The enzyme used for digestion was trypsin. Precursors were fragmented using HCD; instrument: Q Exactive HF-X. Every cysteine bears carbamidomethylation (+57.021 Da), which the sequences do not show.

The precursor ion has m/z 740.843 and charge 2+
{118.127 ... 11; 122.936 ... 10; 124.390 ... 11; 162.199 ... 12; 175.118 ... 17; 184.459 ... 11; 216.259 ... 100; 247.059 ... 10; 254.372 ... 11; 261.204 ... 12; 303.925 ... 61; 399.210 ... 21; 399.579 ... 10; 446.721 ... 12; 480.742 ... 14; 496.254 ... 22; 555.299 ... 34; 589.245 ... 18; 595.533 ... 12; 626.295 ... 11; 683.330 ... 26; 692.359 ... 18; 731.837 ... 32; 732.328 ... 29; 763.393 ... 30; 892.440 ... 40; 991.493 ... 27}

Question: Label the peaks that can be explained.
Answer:
175.118  y1 +R
399.210  y3 +SH
555.299  y5 +GV
692.359  y6 +H
763.393  y7 +A
892.440  y8 +E
446.721  y8++
991.493  y9 +V
496.254  y9++
683.330  y13++
589.245  b6
731.837  parent-H2O++
732.328  parent-NH3++

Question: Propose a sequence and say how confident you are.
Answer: DTGSEVEAHGVSHR [confident, 99%]

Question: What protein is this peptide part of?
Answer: Synemin (Synm, Q70IV5), residues 1468 to 1481.

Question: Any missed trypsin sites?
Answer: No site was missed.

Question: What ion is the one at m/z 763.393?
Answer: The ion at m/z 763.393 is y7, corresponding to the last 7 residues (AHGVSHR), charge 1+.

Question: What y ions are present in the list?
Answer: y1, y3, y5, y6, y7, y8, y9 and y13.